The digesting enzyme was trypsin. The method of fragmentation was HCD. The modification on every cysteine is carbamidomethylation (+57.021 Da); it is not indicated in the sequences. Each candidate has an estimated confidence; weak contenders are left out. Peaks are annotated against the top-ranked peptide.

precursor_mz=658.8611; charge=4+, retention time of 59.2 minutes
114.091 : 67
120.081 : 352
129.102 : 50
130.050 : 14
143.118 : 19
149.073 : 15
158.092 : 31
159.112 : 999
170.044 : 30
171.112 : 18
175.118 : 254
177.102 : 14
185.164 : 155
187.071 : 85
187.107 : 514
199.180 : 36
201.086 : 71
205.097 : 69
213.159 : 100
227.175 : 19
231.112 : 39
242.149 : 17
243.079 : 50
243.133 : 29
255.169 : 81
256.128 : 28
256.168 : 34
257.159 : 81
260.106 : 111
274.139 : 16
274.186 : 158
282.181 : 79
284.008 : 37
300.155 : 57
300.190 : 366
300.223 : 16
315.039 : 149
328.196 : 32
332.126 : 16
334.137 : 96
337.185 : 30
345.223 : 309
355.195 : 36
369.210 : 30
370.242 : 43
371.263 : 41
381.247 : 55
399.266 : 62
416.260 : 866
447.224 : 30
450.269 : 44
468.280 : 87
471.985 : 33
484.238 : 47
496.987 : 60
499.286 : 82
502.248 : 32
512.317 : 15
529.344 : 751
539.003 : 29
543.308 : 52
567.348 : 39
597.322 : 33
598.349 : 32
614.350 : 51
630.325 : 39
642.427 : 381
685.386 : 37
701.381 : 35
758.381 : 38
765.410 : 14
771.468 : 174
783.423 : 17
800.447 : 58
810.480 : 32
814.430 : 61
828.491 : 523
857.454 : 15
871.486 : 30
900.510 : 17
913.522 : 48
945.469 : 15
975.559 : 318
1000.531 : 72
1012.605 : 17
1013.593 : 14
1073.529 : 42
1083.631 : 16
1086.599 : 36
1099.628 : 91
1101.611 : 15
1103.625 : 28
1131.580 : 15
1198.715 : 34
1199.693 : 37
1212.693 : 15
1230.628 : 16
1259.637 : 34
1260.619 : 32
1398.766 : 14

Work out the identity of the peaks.
175.12 is y1 +R | 274.19 is y2 +V | 345.22 is y3 +A | 416.26 is y4 +A | 529.34 is y5 +L | 642.43 is y6 +L | 771.47 is y7 +E | 828.49 is y8 +G | 975.56 is y9 +F | 1103.63 is y10 +Q | 187.11 is b2 +SV | 300.19 is b3 +L | 1099.63 is b11 | 1398.77 is b14 +VAE | 765.41 is b15++ +M | 158.09 is y1-NH3 | 257.16 is y2-NH3 | 328.20 is y3-NH3 | 512.32 is y5-NH3 | 810.48 is y8-H2O | 1086.60 is y10-NH3 | 543.31 is y10-H2O++ | 282.18 is b3-H2O | 381.25 is b4-H2O | 468.28 is b5-H2O | 567.35 is b6-H2O | 783.42 is b8-H2O | 159.11 is a2 | 143.12 is internal AV-CO | 171.11 is internal AV | 177.10 is internal FG-CO | 185.16 is internal VL-CO | 187.07 is internal GE | 199.18 is internal LL-CO | 201.09 is internal AE | 205.10 is internal FG | 213.16 is internal VL | 227.18 is internal LL | 242.15 is internal AVA | 243.13 is internal EL | 256.13 is internal SVS-H2O | 260.11 is internal MQ | 274.14 is internal SVS | 300.16 is internal VAE | 332.13 is internal AEM | 334.14 is internal FGE | 370.24 is internal KAVA | 447.22 is internal FGEL | 120.08 is imm(F)

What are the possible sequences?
{"SVLVSVSEVKAVAEMQFGELLAAVR": "very high, 99%"}

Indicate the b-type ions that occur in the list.
b2, b3, b11, b14 and b15.

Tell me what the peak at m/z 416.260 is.
m/z 416.260: y4, the last 4 residues (AAVR), charge 1+.

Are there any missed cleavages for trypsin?
1 missed, following K10.